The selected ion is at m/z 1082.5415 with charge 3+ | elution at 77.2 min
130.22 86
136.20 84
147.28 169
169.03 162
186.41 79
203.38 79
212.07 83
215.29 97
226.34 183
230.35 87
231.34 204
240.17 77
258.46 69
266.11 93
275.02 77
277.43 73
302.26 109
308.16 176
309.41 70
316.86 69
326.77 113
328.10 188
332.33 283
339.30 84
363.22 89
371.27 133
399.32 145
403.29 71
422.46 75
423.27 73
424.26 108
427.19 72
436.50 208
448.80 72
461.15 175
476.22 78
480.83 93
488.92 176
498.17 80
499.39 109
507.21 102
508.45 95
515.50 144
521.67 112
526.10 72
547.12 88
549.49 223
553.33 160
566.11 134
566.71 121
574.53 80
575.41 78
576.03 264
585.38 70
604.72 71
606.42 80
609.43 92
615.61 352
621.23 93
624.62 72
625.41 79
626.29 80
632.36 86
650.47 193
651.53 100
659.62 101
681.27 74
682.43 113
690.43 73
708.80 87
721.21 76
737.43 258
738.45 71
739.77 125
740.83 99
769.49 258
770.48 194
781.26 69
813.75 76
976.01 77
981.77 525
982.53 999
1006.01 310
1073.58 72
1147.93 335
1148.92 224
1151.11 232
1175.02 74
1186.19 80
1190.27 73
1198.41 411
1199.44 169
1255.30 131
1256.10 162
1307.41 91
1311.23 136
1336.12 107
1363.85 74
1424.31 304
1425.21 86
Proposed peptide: VMAPPLQITPQ[Deamidated]TATVAFDNVHFEYIEGQK
Assignment confidence: low
Alternatives: VMAPPLQ[Deamidated]ITPQTATVAFDNVHFEYIEGQK [very low]; VMAPPLQITPQTATVAFDN[Deamidated]VHFEYIEGQK [very low]
Same sequence; the site is what is uncertain.
From protein: Iron-sulfur clusters transporter ABCB7, mitochondrial (Abcb7, Q61102); Location: 458-486
Annotated peaks, taking the likeliest candidate: {"y1": 147.28, "y3": 332.33, "y4": 461.15, "y5": 574.53, "y9(2+)": 576.03, "y10(2+)": 625.41, "y11": 1363.85, "y11(2+)": 682.43, "y13(2+)": 813.75, "y20(2+)": 1147.93, "y21(2+)": 1198.41, "y25(2+)": 1424.31, "y26(3+)": 982.53, "y27(3+)": 1006.01, "b3": 302.26, "b4": 399.32, "b6": 609.43, "y1-NH3": 130.22, "a4": 371.27, "b2 or y4(2+)": 231.34, "y6 or b7": 737.43, "y22(2+) or b23(2+)": 1255.30, "imm. Y": 136.20}

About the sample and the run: Species listed for the study: Homo sapiens and Mus musculus. Digestion: trypsin. Fragmentation by HCD; spectra measured on Orbitrap Fusion Lumos. Fragment tolerance: 0.5 m/z.